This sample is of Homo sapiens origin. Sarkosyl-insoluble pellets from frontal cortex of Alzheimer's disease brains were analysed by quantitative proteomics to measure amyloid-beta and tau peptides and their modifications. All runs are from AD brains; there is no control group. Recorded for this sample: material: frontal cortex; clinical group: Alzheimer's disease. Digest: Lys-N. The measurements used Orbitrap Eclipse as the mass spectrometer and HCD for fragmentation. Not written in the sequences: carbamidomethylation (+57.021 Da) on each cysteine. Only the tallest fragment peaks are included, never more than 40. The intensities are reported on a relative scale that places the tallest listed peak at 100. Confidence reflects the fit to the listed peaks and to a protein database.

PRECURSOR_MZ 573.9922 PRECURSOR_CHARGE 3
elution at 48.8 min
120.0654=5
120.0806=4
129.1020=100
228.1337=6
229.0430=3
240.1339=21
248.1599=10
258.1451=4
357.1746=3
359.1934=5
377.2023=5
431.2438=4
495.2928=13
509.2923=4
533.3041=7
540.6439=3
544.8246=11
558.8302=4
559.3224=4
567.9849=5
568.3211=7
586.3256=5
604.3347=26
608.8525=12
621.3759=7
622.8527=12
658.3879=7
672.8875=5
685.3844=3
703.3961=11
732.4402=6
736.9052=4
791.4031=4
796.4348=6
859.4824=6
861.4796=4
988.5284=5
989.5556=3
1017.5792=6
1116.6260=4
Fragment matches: {"y1": 120.0654, "immonium F": 120.0806, "int(VGA)": 228.1337, "int(KE-H2O)": 240.1339, "y2": 248.1599, "int(KE)": 258.1451, "int(GAVE)": 357.1746, "y3-H2O": 359.1934, "y3": 377.2023, "b8++": 431.2438, "b10++": 509.2923, "b5": 533.3041, "b11++": 558.8302, "precursor-H2O+++": 567.9849, "precursor-NH3+++": 568.3211, "b6-H2O": 586.3256, "b13++": 622.8527, "y7-H2O": 685.3844, "y7": 703.3961, "b7": 732.4402, "b15++": 736.9052, "y16++": 796.4348, "y9": 859.4824, "b8": 861.4796, "y10": 988.5284, "b10": 1017.5792, "b11": 1116.6260}
Ranking:
#1 KGFSIAKEGVVGAVEKT: 99%
Elemental formula: C77H130N20O24
Calculated monoisotopic mass: 1718.9567 Da
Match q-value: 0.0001
Neutral mass: 1718.955 Da
Order not shown by the fragments: G2-I5, A6-K7, G9-V10, G12-A13